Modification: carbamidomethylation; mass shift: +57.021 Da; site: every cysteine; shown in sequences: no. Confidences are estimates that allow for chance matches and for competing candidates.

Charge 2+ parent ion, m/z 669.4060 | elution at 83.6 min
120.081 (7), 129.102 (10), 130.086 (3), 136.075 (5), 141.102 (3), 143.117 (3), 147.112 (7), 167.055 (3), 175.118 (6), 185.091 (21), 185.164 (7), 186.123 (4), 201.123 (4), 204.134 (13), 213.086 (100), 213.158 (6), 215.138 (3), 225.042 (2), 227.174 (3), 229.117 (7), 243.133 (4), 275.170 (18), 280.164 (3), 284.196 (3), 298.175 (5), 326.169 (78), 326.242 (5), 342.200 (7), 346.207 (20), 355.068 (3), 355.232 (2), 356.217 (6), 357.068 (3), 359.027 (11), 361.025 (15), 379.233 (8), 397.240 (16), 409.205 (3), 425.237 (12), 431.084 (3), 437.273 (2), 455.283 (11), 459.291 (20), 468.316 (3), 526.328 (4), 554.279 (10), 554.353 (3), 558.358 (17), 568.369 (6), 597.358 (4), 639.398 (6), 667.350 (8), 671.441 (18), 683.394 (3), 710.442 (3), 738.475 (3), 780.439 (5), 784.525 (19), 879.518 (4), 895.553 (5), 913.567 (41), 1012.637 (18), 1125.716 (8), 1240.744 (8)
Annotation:
y1-H2O 129.102
y1-NH3 130.086
y1 147.112
a2 185.091
LV-CO internal 185.164
y2-H2O 186.123
DL-CO internal 201.123
y2 204.134
b2 213.086
LV internal 213.158
EL-CO internal 215.138
LI internal 227.174
DL internal 229.117
EL internal 243.133
y3 275.170
VLA internal 284.196
a3 298.175
b3 326.169
LIV internal 326.242
LVE internal 342.200
y4 346.207
VLAA internal 355.232
ELI internal 356.217
a4 397.240
b4 425.237
LVEL internal 455.283
y5 459.291
b5 554.279
y11-H2O++ 554.353
y6 558.358
y7 671.441
b7 780.439
y8 784.525
b8 879.518
y9-H2O 895.553
y9 913.567
y10 1012.637
y11 1125.716
y12 1240.744
Best candidate: PDLVELIVLAAGK
Chance of being right: 99%
Close rivals: none
Modified residues: none; Elemental formula: C62H108N14O18; Intensity explained: 82%; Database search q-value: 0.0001; Order taken from the database: none

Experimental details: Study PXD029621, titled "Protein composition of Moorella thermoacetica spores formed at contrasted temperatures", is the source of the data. This sample is of Moorella thermoacetica ATCC 39073 origin. The sample was digested using trypsin. Recorded with HCD fragmentation (instrument: Exactive Plus).